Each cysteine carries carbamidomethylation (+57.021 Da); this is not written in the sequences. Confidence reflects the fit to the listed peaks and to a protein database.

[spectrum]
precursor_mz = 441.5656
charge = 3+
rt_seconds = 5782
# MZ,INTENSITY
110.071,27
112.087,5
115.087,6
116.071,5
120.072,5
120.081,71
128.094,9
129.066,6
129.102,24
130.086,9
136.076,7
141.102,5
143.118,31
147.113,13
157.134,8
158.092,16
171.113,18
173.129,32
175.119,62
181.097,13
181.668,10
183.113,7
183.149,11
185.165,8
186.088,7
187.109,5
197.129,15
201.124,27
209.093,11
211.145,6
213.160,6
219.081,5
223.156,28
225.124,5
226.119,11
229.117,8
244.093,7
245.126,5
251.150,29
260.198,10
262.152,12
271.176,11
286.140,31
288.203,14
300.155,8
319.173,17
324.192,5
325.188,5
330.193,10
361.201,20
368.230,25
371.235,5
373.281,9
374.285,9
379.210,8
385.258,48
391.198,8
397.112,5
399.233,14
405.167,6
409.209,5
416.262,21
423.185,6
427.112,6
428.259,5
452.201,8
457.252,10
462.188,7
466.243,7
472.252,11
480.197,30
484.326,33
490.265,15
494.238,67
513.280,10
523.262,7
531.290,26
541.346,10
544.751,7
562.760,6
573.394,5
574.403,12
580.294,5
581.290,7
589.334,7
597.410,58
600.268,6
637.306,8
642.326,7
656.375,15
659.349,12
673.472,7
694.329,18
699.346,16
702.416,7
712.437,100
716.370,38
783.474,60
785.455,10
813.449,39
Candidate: HIQDIGQDQLR
How sure: 99%
Calculated mass: 1321.6739 Da
Error: +0.8 ppm
Matched intensity: 29%
Backbone bonds with an ion: 9 of 10
From protein: Conserved protein (Rv0466, O53751)
Position in protein: 43-53
Organism: Mycobacterium tuberculosis
Neutral mass: 1321.675 Da
Order taken from the database: H1-I2
Explained peaks: 110.071 imm(H), 112.087 imm(R-NH3), 158.092 y1-NH3+, 175.119 y1+, 223.156 a2+, 251.150 b2+, 271.176 y2-NH3+, 286.140 DIG internal, 288.203 y2+, 361.201 b3-H2O+, 379.210 b3+, 399.233 y3-NH3+, 416.262 y3+, 494.238 b4+, 513.280 y4-H2O+, 531.290 y4+, 642.326 y5-NH3+, 659.349 y5+, 699.346 y6-NH3+, 716.370 y6+
Likely co-fragmented peptide: HGGGGGGFGGGGFGSR (3+, m/z 440.87): 262.152 y2+, 319.173 y3+, 466.243 y4+, 480.197 b7+, 523.262 y5+, 637.306 y7+, 694.329 y8+

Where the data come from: This one is from Mycobacterium tuberculosis H37Rv. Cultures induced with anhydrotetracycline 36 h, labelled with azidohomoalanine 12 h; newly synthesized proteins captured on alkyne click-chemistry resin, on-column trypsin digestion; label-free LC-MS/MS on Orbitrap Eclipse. Enzyme: trypsin. The instrument was Orbitrap Eclipse.